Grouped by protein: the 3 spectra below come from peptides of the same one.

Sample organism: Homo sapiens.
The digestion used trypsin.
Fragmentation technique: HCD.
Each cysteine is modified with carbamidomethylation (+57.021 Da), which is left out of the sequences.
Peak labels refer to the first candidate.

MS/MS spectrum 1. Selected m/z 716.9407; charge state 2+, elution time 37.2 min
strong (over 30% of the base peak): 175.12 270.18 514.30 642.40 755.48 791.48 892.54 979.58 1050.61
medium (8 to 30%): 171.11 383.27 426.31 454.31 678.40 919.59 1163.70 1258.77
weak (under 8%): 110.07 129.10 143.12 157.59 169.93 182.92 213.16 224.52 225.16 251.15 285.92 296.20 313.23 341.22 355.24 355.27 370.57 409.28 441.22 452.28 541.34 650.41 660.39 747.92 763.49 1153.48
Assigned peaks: H immonium at 110.07, a2 at 143.12, b2 at 171.11, y1 at 175.12, IV internal at 213.16, HL internal at 251.15, b3 at 270.18, a4 at 355.27, b4 at 383.27, a5 at 426.31, b5 at 454.31, y4 at 514.30, b6 at 541.34, y5 at 642.40, a7 at 650.41, b7-H2O at 660.39, b7 at 678.40, y6 at 755.48, a8 at 763.49, b8 at 791.48, y7 at 892.54, y8 at 979.58, y9 at 1050.61, y10 at 1163.70, b12 at 1258.77
Best match: GIVLASHLKPLER
Estimated confidence: 99%

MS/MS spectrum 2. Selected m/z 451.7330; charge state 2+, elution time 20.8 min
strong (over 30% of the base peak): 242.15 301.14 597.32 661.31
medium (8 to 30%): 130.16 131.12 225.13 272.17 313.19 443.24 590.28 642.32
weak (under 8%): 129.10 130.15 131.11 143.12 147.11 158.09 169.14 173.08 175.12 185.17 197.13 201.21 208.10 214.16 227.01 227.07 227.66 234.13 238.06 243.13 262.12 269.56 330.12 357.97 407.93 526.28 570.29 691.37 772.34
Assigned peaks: y1-NH3 at 158.09, y1 at 175.12, a2 at 214.16, b2-NH3 at 225.13, b2 at 242.15, y2 at 272.17, b3 at 313.19, y4 at 443.24, y5-CH4SO at 526.28, y5 at 590.28, y6-CH4SO at 597.32, y6 at 661.31, y7-NH3 at 772.34
Best match: LQAM[Oxidation]GNPR
Estimated confidence: 99%

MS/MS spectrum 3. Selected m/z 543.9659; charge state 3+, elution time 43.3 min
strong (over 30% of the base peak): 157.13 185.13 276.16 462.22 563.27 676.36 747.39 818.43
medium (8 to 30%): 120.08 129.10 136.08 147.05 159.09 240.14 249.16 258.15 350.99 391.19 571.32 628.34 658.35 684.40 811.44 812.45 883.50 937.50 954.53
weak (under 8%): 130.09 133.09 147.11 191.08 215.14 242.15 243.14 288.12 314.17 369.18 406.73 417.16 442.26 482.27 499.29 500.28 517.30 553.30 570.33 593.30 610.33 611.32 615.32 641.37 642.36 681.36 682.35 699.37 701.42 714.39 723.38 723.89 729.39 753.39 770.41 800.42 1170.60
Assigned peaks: y1-H2O at 129.10, y1-NH3 at 130.09, y1 at 147.11, a2 at 157.13, b2 at 185.13, LT internal at 215.14, LQ internal at 242.15, LE internal at 243.14, y2-H2O at 258.15, y2 at 276.16, TAD internal at 288.12, b3 at 314.17, y3 at 391.19, b7++ at 406.73, TADE internal at 417.16, y4 at 462.22, KELQ internal at 499.29, LEKE internal at 500.28, b5-H2O at 553.30, y5 at 563.27, b5 at 571.32, y6-H2O at 658.35, y6 at 676.36, b6 at 684.40, y13-H2O++ at 714.39, y13++ at 723.38, y7-H2O at 729.39, y7 at 747.39, y8-H2O at 800.42, b7 at 812.45, y8 at 818.43, b8 at 883.50, b9-NH3 at 937.50, b9 at 954.53
Best match: ALEKELQAALTADEK
Estimated confidence: 99%

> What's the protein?
Dynein axonemal assembly factor 19 (DNAAF19, Q8IW40).

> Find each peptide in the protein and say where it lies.
ALEKELQAALTADEK (11-25), GIVLASHLKPLER (49-61), LQAMGNPR (198-205).

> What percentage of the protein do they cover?
Of 242 residues, they cover 36 (15%).